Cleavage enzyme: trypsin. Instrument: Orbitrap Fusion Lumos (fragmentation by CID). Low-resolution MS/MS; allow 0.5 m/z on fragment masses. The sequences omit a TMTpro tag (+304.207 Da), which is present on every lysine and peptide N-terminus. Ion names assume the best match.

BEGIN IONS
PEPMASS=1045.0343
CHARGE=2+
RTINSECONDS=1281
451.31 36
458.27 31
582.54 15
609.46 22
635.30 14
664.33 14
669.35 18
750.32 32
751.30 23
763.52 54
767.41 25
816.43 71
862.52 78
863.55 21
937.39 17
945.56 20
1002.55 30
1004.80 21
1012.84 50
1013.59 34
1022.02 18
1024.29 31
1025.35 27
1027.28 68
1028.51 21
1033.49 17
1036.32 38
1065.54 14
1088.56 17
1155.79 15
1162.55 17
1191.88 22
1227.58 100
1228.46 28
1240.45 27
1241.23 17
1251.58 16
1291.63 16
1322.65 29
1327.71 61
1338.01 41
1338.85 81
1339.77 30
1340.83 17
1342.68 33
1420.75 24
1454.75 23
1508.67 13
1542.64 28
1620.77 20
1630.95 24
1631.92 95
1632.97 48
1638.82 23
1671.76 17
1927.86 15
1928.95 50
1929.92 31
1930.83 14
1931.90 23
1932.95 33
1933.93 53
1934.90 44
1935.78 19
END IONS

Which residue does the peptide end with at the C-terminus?
Lysine, K.

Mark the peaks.
451.31 -> y1+; 582.54 -> y2+; 669.35 -> y3+; 1227.58 -> y8+; 1342.68 -> y9+; 1542.64 -> y11+; 1671.76 -> y12+; 862.52 -> b5+; 1033.49 -> b7+; 1162.55 -> b8+; 1291.63 -> b9+; 1420.75 -> b10+; 1638.82 -> b12+; 1620.77 -> b12-H2O+; 1036.32 -> p-H2O++; 863.55 -> b5+ M+1; 1228.46 -> y8+ M+1

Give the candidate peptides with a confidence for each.
* LESIDGNEEESMK - 99%

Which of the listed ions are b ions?
b5, b7, b8, b9, b10 and b12.